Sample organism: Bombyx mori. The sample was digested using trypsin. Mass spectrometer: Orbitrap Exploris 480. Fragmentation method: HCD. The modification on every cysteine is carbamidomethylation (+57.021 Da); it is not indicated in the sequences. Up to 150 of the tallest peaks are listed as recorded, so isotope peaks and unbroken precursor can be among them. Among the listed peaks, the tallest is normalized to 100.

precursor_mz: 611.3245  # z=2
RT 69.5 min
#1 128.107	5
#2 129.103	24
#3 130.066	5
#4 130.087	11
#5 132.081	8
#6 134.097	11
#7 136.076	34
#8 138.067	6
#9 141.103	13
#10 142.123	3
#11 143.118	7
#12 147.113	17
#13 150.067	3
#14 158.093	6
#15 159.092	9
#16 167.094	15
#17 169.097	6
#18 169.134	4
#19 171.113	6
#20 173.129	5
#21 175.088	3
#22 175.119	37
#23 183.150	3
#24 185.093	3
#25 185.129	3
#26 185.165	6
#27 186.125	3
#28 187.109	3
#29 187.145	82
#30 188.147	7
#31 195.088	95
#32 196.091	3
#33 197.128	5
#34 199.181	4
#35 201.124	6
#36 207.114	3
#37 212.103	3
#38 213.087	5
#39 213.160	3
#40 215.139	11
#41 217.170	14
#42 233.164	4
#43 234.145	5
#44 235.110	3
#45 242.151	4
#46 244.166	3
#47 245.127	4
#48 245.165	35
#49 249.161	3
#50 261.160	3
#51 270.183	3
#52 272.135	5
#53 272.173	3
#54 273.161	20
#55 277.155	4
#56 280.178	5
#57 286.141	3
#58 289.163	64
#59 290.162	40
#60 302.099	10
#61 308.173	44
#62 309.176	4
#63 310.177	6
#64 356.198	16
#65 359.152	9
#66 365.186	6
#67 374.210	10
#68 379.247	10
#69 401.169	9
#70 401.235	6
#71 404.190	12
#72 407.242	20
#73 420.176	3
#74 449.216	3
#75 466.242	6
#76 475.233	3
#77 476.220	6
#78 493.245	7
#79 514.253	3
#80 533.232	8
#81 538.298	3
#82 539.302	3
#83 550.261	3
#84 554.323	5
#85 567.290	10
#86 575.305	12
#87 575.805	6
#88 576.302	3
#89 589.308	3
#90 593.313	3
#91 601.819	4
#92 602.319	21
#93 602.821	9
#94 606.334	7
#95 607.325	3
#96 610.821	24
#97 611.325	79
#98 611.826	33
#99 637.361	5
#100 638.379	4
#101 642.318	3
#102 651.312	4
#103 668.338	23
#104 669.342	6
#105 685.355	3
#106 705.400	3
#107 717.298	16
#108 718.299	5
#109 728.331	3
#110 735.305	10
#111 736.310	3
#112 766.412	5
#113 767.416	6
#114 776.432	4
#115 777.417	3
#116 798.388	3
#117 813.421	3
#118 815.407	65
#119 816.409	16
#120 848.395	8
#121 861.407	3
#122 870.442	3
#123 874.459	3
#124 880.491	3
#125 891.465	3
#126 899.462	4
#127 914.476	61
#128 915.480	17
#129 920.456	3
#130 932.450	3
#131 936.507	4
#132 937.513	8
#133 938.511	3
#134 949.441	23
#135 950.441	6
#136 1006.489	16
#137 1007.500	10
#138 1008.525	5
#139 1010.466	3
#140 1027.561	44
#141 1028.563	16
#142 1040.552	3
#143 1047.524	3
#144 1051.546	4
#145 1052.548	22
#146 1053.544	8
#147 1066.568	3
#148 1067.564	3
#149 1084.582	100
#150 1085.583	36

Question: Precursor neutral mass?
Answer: It is 1220.634 Da, since (m/z − 1.00728) × 2 gives that value.

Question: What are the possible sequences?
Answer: {"HGLVFTTGFSR": 0.99}

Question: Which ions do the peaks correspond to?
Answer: y1 = 175.119; y4 = 466.242; y5 = 567.290; y6 = 668.338; y7 = 815.407; y8 = 914.476; y9 = 1027.561; y10 = 1084.582; b2 = 195.088; b3 = 308.173; b4 = 407.242; b8 = 813.421; b10 = 1047.524; y1-NH3 = 158.093; y2-NH3 = 245.127; y4-NH3 = 449.216; y5-NH3 = 550.261; y6-NH3 = 651.312; y10-H2O = 1066.568; b3-H2O = 290.162; a2 = 167.094; a3 = 280.178; a4 = 379.247; prec-H2O^2 = 602.319; prec^2 = 611.325; GL-CO internal = 143.118; GL internal = 171.113; LV-CO internal = 185.165; FS-CO internal = 207.114; LV internal = 213.160; FS internal = 235.110; GLV internal = 270.183; b2 isotope = 196.091; b3 isotope = 309.176; prec-H2O^2 isotope = 602.821; prec^2 isotope = 611.826; y6 isotope = 669.342; y7 isotope = 816.409; y8 isotope = 915.480; y9 isotope = 1028.563; y10-H2O isotope = 1067.564; y10 isotope = 1085.583

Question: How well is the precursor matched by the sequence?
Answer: Against the calculated m/z of 611.3224, the error is +3.5 ppm.

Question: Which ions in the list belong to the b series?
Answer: b2, b3, b4, b8 and b10.

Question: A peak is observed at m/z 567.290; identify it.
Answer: The ion y5 gives the peak at m/z 567.290; it corresponds to the last 5 residues (TGFSR), charge 1+.